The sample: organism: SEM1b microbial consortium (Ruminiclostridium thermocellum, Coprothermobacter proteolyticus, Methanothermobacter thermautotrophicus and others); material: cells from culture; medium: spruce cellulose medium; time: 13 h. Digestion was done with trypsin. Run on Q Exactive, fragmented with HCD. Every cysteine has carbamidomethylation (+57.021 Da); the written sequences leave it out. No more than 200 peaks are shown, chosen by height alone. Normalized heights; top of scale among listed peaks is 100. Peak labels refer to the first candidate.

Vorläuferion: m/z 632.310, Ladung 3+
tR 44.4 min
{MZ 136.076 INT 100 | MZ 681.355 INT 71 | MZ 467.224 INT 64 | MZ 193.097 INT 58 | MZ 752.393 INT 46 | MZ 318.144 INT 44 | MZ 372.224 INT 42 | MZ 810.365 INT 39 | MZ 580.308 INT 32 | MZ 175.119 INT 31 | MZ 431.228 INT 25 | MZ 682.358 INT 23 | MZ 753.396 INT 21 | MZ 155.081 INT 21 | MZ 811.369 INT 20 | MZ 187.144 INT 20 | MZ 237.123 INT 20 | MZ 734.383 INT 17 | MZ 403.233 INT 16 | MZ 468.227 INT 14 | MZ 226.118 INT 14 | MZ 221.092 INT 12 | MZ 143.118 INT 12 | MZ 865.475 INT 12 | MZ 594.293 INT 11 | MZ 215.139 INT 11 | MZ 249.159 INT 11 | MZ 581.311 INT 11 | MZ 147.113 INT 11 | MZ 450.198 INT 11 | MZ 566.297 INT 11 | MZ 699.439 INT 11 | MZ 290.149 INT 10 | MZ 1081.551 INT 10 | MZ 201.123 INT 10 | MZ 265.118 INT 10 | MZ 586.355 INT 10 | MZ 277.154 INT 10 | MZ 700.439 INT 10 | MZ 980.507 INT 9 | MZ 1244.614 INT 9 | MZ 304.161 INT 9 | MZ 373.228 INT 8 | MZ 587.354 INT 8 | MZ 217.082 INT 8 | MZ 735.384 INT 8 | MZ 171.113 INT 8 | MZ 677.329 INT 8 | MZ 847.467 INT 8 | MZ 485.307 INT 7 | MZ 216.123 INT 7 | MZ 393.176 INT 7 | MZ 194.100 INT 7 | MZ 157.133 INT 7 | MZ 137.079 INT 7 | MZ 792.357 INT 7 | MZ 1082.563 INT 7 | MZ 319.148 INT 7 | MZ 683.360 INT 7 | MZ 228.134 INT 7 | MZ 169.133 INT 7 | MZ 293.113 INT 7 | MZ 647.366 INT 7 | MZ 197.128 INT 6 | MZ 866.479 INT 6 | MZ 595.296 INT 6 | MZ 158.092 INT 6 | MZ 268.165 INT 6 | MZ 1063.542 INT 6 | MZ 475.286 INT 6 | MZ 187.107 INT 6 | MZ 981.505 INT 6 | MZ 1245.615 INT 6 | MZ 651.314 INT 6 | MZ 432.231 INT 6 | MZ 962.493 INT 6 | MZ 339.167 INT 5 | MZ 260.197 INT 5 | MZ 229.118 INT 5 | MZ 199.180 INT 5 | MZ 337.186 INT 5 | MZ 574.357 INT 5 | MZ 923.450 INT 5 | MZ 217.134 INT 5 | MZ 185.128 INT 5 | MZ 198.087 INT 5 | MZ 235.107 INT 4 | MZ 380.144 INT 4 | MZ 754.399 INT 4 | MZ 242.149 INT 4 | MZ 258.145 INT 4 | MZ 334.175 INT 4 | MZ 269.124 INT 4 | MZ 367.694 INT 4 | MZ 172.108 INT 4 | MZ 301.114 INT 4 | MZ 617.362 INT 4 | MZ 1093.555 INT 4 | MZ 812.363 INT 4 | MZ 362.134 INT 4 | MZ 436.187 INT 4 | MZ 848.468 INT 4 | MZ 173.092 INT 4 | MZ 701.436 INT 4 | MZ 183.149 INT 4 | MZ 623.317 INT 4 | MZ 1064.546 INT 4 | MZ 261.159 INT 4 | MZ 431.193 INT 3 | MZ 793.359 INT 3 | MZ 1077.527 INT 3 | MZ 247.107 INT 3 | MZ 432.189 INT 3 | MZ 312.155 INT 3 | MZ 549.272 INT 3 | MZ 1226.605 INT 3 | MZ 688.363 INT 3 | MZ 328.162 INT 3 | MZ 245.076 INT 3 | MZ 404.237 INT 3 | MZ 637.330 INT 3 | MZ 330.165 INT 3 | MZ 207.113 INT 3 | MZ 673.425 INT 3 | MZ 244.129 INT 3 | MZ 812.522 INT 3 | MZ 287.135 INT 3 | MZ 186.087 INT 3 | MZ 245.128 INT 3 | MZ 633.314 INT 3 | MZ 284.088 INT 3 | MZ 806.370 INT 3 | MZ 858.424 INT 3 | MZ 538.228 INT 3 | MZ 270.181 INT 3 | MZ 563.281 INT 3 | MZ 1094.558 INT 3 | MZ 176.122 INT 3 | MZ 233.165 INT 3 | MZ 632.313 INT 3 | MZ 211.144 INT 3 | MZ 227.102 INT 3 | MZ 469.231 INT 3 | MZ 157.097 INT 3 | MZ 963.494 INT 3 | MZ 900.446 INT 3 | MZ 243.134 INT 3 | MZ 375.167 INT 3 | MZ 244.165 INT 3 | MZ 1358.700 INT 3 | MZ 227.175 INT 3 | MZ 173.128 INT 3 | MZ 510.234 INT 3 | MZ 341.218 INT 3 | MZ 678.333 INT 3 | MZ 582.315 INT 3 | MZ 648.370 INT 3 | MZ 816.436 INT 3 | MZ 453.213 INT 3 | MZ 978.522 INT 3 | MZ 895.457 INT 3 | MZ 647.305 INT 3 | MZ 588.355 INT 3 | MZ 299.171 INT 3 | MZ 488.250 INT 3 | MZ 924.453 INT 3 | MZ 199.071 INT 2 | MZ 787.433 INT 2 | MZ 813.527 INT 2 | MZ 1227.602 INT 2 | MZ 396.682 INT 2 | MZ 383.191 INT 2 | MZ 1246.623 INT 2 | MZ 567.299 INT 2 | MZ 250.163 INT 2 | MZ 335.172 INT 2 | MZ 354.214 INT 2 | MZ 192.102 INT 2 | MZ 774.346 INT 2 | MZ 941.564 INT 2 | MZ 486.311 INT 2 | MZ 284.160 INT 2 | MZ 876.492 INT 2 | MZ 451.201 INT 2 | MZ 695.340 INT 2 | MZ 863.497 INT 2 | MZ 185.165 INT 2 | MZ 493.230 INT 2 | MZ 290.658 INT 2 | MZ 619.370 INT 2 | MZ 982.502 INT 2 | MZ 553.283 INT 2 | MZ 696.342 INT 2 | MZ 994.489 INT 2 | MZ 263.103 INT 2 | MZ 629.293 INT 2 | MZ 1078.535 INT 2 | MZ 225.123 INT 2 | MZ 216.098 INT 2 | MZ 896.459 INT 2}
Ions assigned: 175.119: y1+ +R; 304.161: y2+ +E; 467.224: y3+ +Y; 580.308: y4+ +I; 290.658: y4++; 681.355: y5+ +T; 752.393: y6+ +A; 865.475: y7+ +L; 980.507: y8+ +D; 1081.551: y9+ +T; 1244.614: y10+ +Y; 221.092: b2+ +GY; 318.144: b3+ +P; 375.167: b4+ +G; 538.228: b5+ +Y; 651.314: b6+ +L; 158.092: y1-NH3+; 287.135: y2-NH3+; 450.198: y3-NH3+; 563.281: y4-NH3+; 734.383: y6-H2O+; 367.694: y6-H2O++; 847.467: y7-H2O+; 962.493: y8-H2O+; 1063.542: y9-H2O+; 1226.605: y10-H2O+; 193.097: a2+; 290.149: a3+; 510.234: a5+; 623.317: a6+; 632.313: precursor+++; 155.081: int PG; 157.133: int LA-CO; 173.092: int AT; 185.128: int LA; 187.144: int TI-CO; 197.128: int TI-H2O; 199.071: int TD-H2O; 201.123: int DL-CO; 215.139: int TI; 217.082: int TD; 229.118: int DL; 249.159: int YL-CO; 277.154: int YL; 293.113: int YE; 312.155: int TDL-H2O; 330.165: int TDL; 334.175: int GYL; 362.134: int YTD-H2O; 380.144: int YTD; 431.228: int PGYL; 493.230: int LYTD; 594.293: int PGYLY; 695.340: int PGYLYT; 136.076: imm Y; 137.079: imm Y isotope; 176.122: y1+ isotope; 194.100: a2+ isotope; 250.163: int YL-CO isotope; 319.148: b3+ isotope; 432.231: int PGYL isotope; 451.201: y3-NH3+ isotope; 468.227: y3+ isotope; 469.231: y3+ 2nd isotope; 581.311: y4+ isotope; 582.315: y4+ 2nd isotope; 595.296: int PGYLY isotope; 682.358: y5+ isotope; 683.360: y5+ 2nd isotope; 735.384: y6-H2O+ isotope; 753.396: y6+ isotope; 754.399: y6+ 2nd isotope; 848.468: y7-H2O+ isotope; 866.479: y7+ isotope; 963.494: y8-H2O+ isotope; 981.505: y8+ isotope; 982.502: y8+ 2nd isotope; 1064.546: y9-H2O+ isotope; 1082.563: y9+ isotope; 1227.602: y10-H2O+ isotope; 1245.615: y10+ isotope; 1246.623: y10+ 2nd isotope
Suggested sequence: GYPGYLYTDLATIYER
Probability: 0.85
Alternatives: GYPGYLYTDLATLYER, 0.15
Modifications: none | Calculated monoisotopic mass: 1893.9149 Da | Intensity explained: 62% | Backbone bonds with an ion: 14 of 15 | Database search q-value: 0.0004 | Observed mass: 1893.908 Da | Residues the ladder does not order: G1-Y2
Looks chimeric with: TYQLGQDFEILTLPQK, 3+, precursor 632.00. Ions: 147.113: y1+; 265.118: b2+; 372.224: y3+; 393.176: b3+; 485.307: y4+; 586.355: y5+; 699.439: y6+; 806.370: b7+; 812.522: y7+; 941.564: y8+